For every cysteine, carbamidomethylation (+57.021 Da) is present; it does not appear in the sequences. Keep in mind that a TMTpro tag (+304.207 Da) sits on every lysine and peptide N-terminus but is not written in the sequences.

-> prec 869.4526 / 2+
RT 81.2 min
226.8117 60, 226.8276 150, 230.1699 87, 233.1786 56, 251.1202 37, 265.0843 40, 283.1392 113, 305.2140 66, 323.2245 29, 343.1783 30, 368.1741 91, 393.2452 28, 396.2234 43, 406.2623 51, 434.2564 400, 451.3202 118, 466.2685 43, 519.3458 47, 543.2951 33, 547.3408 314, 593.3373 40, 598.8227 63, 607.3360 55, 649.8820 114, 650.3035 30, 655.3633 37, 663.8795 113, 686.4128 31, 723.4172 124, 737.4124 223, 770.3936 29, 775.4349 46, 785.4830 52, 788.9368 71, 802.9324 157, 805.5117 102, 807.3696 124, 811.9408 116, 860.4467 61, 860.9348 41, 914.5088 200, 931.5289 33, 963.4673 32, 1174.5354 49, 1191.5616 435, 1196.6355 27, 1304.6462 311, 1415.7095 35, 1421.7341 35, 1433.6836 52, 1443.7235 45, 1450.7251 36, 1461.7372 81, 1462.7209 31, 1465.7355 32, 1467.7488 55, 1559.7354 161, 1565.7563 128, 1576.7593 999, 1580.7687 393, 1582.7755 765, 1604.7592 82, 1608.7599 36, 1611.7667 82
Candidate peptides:
#1 EIPMRPGQLFMD - 99%
Mods: only the fixed ones
Elemental formula: C71[13C]7H125N17[15N]2O21S2
Cleavages seen: 8 of 11
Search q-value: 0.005
Observed mass: 1736.891 Da
Peptide ends: one end was not made by the enzyme
Annotated peaks: 1191.56 y(10), 434.26 b(1), 547.34 b(2), 1304.65 y(11), 737.41 b(10)(2+), 914.51 b(5)-NH3, 802.93 b(11)(2+), 807.37 y(7), 663.88 b(9)(2+), 283.14 internal PGQ, 305.21 whole tag, 598.82 b(8)-NH3(2+), 860.45 parent-H2O(2+), 607.34 b(8)(2+), 406.26 a(1), 1174.54 y(10)-NH3, 519.35 a(2), 775.43 b(4), 396.22 internal PGQL, 860.93 parent-NH3(2+), 265.08 y(2), 655.36 b(9)-NH3(2+), 931.53 b(5), 543.30 internal PGQLF, 963.47 y(8), 1196.64 b(8)-NH3

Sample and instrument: Peptides were generated by digestion with trypsin. Recorded on Orbitrap Fusion Lumos.